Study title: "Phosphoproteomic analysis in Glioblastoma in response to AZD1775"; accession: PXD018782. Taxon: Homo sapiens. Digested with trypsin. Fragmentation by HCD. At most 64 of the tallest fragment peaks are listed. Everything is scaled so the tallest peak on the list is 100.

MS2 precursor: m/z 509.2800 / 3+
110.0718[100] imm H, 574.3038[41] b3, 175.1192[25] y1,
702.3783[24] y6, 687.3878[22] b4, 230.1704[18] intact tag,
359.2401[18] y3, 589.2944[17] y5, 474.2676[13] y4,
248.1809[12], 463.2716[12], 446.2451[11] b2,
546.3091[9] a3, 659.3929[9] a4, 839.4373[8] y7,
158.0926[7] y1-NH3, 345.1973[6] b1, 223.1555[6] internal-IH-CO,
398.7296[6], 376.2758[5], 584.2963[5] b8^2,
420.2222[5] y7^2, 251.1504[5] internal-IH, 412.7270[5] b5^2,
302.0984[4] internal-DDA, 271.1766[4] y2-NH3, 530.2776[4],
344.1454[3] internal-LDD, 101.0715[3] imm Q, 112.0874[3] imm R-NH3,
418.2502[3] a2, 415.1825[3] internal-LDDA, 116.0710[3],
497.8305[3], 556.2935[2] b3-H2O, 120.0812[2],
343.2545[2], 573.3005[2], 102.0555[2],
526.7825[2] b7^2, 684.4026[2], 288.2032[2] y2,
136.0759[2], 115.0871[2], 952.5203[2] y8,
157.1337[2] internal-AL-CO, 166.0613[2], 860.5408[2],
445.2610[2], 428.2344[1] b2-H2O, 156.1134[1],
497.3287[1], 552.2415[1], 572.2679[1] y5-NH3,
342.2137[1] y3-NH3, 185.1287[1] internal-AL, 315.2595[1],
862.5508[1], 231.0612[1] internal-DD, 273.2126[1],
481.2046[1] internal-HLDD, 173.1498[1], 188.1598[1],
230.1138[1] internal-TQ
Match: (tmt)-DTQIHLDDALR
Assignment confidence: 35%
Competing matches: (tmt)-DTQLHLDDALR 30%; (tmt)-DTQLHLDDAIR 30%
The sequence fits with Ile and with Leu.
Measured neutral mass: 1524.818 Da